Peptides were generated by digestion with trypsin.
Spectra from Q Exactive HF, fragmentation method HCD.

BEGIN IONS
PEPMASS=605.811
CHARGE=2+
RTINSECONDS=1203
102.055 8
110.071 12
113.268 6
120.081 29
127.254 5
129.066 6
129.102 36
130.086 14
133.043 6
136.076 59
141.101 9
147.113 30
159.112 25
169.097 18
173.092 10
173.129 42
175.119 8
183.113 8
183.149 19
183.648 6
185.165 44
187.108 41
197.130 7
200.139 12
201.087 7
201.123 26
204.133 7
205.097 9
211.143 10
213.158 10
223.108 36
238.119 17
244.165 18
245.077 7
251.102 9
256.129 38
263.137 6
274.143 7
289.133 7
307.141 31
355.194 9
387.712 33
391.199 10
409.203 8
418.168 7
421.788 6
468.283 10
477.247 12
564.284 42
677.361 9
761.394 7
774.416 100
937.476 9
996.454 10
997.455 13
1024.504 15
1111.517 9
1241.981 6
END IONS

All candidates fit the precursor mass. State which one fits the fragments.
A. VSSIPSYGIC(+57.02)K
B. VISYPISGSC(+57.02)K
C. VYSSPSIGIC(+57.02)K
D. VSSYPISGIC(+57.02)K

Option D. How many b and y ions match? 7 for A, 3 for B, 7 for C and 11 for D.

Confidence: 99%
Fragment matches: 129.102 y(1)-H2O | 130.086 y(1)-NH3 | 133.043 immonium C(cam) | 136.076 immonium Y | 147.113 y(1) | 159.112 a(2) | 169.097 b(2)-H2O | 173.129 int. IS-CO | 183.113 int. IS-H2O | 183.149 int. PI-CO | 187.108 b(2) | 201.123 int. IS | 211.143 int. PI | 223.108 int. SY-CO | 251.102 int. SY | 256.129 b(3)-H2O | 274.143 b(3) | 289.133 y(2)-H2O | 307.141 y(2) | 355.194 int. PISG | 387.712 y(7)(2+) | 468.283 int. PISGI | 477.247 y(4) | 564.284 y(5) | 677.361 y(6) | 774.416 y(7) | 937.476 y(8) | 1024.504 y(9)